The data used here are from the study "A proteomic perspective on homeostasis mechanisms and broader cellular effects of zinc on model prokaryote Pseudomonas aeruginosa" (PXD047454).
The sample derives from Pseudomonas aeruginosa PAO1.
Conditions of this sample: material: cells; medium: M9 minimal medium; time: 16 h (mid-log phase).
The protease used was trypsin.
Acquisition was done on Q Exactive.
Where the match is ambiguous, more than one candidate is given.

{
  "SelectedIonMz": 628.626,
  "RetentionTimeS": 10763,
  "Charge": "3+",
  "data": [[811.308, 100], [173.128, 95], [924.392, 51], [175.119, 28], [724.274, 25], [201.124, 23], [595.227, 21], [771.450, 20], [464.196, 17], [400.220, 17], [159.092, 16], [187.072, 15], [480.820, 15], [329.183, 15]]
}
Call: SIQAFGEQVISEMC[Carbamidomethyl]ER (secure, 99%)
Share of listed intensity explained: 84%
Backbone bonds with an ion: 8 of 15
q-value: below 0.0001
Taxon: Pseudomonas aeruginosa
Stretches of unproven order: S1-I2, F5-V9, E12-M13, C14-E15
Matched peaks:
| m/z | ion |
|---|---|
| 811.308 | y6 |
| 173.128 | a2 |
| 924.392 | y7 |
| 175.119 | y1 |
| 724.274 | y5 |
| 201.124 | b2 |
| 464.196 | y3 |
| 400.220 | b4 |
| 187.072 | GE internal |
| 329.183 | b3 |